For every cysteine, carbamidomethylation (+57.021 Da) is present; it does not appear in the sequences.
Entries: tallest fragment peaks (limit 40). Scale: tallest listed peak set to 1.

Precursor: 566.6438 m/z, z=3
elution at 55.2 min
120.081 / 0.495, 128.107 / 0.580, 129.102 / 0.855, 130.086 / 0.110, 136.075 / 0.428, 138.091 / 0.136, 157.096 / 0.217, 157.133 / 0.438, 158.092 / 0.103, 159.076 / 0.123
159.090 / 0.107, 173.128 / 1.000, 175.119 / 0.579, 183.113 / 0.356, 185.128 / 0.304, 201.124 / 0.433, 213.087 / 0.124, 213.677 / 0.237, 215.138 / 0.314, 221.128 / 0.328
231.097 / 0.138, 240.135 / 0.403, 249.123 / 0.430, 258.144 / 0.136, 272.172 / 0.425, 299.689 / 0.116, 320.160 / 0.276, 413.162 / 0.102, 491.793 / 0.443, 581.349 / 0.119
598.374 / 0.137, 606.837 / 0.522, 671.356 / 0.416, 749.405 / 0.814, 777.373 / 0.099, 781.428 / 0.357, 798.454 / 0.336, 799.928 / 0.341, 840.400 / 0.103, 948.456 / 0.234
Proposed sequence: VTGVETE[+14.0157]AVAELGRPR
ID confidence: 0.35
Lower-ranked matches: VTGVETEAVAE[+14.0157]LGRPR (0.30); something unlisted (0.35)
The site of the modification is ambiguous.
Assigned peaks for the first candidate:
120.081 / 0.495 = unassigned, 128.107 / 0.580 = unassigned, 129.102 / 0.855 = GV-CO internal, 130.086 / 0.110 = unassigned, 136.075 / 0.428 = unassigned, 138.091 / 0.136 = unassigned, 157.096 / 0.217 = GV internal, 157.133 / 0.438 = unassigned, 158.092 / 0.103 = y1-NH3, 159.076 / 0.123 = TG internal
159.090 / 0.107 = unassigned, 173.128 / 1.000 = a2, 175.119 / 0.579 = y1, 183.113 / 0.356 = b2-H2O, 185.128 / 0.304 = unassigned, 201.124 / 0.433 = b2, 213.087 / 0.124 = ET-H2O internal, 213.677 / 0.237 = unassigned, 215.138 / 0.314 = unassigned, 221.128 / 0.328 = unassigned
231.097 / 0.138 = ET internal, 240.135 / 0.403 = b3-H2O, 249.123 / 0.430 = unassigned, 258.144 / 0.136 = b3, 272.172 / 0.425 = y2, 299.689 / 0.116 = y5++, 320.160 / 0.276 = unassigned, 413.162 / 0.102 = unassigned, 491.793 / 0.443 = unassigned, 581.349 / 0.119 = y5-NH3
598.374 / 0.137 = y5, 606.837 / 0.522 = y11++, 671.356 / 0.416 = y12++, 749.405 / 0.814 = y14++, 777.373 / 0.099 = unassigned, 781.428 / 0.357 = y7-NH3, 798.454 / 0.336 = y7, 799.928 / 0.341 = y15++, 840.400 / 0.103 = unassigned, 948.456 / 0.234 = unassigned

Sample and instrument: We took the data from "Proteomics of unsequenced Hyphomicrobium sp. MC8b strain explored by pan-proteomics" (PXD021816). Taxonomy: Hyphomicrobium sp. MC8b. Sample conditions: strain: MC8b; material: cells; medium: mineral minimal medium; time: exponential phase; genome: PRJEB40967. The proteins had been digested by trypsin. Analysis was carried out on Q Exactive HF.